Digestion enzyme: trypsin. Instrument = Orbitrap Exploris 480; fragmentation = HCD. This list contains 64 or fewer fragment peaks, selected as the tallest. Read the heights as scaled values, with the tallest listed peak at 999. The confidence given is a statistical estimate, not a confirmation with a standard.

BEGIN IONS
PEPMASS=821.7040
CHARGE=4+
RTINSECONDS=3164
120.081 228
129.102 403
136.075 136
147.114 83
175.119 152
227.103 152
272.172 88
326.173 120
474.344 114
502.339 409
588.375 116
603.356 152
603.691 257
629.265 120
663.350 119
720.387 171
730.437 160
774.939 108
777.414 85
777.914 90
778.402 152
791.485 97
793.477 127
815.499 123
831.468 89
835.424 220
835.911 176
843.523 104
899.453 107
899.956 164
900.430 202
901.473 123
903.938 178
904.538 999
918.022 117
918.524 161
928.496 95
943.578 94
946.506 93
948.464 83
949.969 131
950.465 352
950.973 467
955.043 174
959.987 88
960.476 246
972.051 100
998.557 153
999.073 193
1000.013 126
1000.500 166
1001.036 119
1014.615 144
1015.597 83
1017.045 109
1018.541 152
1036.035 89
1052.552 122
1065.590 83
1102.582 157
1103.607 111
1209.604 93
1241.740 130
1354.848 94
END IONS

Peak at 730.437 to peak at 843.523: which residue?
A residue mass of 113.084, that of leucine or isoleucine (L/I), matches the observed gap of 113.086.

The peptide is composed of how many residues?
The peptide has 30 residues.

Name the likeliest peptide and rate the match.
  KIFIPMLGDDSASTPEVQLNLAELIAKEIK (99%)

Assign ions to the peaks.
y1: 147.114
y5: 588.375
y8: 943.578
y9: 1014.615
y11: 1241.740
y12: 1354.848
y14++: 791.485
y16++: 904.538
y16+++: 603.356
y17++: 955.043
y18++: 998.557
y29+++: 1052.552
b4: 502.339
b6: 730.437
b7: 843.523
b17++: 901.473
y1-H2O: 129.102
b15-H2O++: 778.402
a4: 474.344
int(PEV): 326.173
int(PMLGDD): 629.265
immonium F: 120.081
y16+++ M+1: 603.691

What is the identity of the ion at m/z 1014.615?
At m/z 1014.615: y9, corresponding to the last 9 residues (AELIAKEIK), charge 1+.

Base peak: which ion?
Peak m/z 904.538 -> y16++: the last 16 residues (PEVQLNLAELIAKEIK), charge 2+.

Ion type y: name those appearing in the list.
y1, y5, y8, y9, y11, y12, y14, y16, y17, y18 and y29.

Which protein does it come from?
PpiC-type peptidyl-prolyl cis-trans isomerase (Amuc_0289, B2UMS5), residues 243 to 272.